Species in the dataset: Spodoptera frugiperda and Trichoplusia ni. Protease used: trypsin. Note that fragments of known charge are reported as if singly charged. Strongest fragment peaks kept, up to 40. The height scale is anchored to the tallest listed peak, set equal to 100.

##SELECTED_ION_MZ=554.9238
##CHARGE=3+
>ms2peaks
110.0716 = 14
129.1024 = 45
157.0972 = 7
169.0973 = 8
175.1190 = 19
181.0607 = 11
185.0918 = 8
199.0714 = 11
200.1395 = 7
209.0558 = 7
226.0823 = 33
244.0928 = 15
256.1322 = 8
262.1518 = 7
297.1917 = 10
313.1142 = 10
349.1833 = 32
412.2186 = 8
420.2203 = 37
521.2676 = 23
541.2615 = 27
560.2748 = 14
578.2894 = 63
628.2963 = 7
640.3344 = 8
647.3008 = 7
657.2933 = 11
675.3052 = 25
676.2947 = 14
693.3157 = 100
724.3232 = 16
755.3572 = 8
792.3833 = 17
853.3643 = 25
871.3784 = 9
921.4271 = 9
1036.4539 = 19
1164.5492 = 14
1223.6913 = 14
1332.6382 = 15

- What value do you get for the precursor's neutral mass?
  1661.750 Da; that is (m/z − 1.00728) times 3.

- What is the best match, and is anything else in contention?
  ENSPAKDEVN[Deamidated]GTASSR
Confidence: 0.99

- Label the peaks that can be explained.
  157.0972 (int. SP-CO), 169.0973 (int. PA), 175.1190 (y1), 185.0918 (int. SP), 200.1395 (int. AK), 226.0823 (b2-H2O), 244.0928 (b2), 262.1518 (y2), 297.1917 (int. PAK), 313.1142 (b3-H2O), 349.1833 (y3), 412.2186 (int. PAKD), 420.2203 (y4), 521.2676 (y5), 541.2615 (int. PAKDE), 560.2748 (y6-H2O), 578.2894 (y6), 640.3344 (int. PAKDEV), 675.3052 (y7-H2O), 676.2947 (y7-NH3), 693.3157 (y7), 724.3232 (b7-H2O), 792.3833 (y8), 853.3643 (b8-H2O), 871.3784 (b8), 921.4271 (y9), 1036.4539 (y10), 1164.5492 (y11), 1332.6382 (y13)

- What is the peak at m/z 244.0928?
  The ion at m/z 244.0928 is b2, corresponding to the first 2 residues (EN), charge 1+.

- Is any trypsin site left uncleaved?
  Total missed: 1 (after K6).